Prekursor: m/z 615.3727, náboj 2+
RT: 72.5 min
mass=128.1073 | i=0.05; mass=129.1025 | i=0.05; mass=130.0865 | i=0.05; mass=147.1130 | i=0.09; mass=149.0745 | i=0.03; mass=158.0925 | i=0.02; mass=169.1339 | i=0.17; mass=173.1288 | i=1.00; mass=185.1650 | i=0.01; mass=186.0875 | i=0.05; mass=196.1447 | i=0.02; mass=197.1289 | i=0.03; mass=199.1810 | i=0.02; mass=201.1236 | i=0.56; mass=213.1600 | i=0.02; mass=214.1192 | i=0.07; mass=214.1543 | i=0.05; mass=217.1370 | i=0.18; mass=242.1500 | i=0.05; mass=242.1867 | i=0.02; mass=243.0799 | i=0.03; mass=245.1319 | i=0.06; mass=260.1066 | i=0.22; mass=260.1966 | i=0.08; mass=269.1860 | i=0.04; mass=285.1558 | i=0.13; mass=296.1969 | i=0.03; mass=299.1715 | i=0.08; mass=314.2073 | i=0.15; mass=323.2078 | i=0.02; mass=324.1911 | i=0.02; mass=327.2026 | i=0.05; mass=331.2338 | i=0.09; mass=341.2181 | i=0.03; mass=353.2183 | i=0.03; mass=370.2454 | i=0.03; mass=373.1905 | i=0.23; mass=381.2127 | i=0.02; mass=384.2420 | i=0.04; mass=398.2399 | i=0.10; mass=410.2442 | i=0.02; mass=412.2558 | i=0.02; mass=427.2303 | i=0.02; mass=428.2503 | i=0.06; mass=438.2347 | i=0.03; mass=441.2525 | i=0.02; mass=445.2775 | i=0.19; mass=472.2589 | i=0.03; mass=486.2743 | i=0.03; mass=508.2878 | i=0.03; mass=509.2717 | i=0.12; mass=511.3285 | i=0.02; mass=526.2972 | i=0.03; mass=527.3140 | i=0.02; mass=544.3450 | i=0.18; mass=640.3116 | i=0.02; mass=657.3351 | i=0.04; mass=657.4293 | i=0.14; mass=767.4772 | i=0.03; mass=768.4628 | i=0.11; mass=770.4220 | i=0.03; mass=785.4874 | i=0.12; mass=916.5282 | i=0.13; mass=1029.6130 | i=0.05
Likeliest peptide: SIIMQIVNALK, probability 99%
Intensity explained: 83%; Cleavages seen: 9 of 10; Protein: Serine/threonine-protein kinase tousled-like 2 (TLK2, Q86UE8); Order not fixed by the main ion series: S1-I2
Fragment annotation:
147.1130	y1 +K
260.1966	y2 +L
331.2338	y3 +A
445.2775	y4 +N
544.3450	y5 +V
657.4293	y6 +I
785.4874	y7 +Q
916.5282	y8 +M
1029.6130	y9 +I
201.1236	b2 +SI
314.2073	b3 +I
129.1025	y1-H2O
130.0865	y1-NH3
242.1867	y2-H2O
428.2503	y4-NH3
527.3140	y5-NH3
768.4628	y7-NH3
296.1969	b3-H2O
173.1288	a2
158.0925	internal NA-CO
185.1650	internal IV-CO
186.0875	internal NA
213.1600	internal IV
214.1192	internal VN
214.1543	internal QI-CO
217.1370	internal IM-CO
242.1500	internal QI
245.1319	internal IM
260.1066	internal MQ
285.1558	internal VNA
299.1715	internal NAL
327.2026	internal IVN
341.2181	internal QIV
373.1905	internal IMQ
398.2399	internal IVNA
472.2589	internal MQIV
486.2743	internal IIMQ

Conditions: organism=Homo sapiens. Sample conditions: strain: HEK293T; material: cells; genotype: overexpression of SFB-tagged ASF1B; treatment: bait: SFB-ASF1B; extract: tandem affinity purification. Cleaved with trypsin. Recorded with HCD fragmentation (instrument: Q Exactive HF).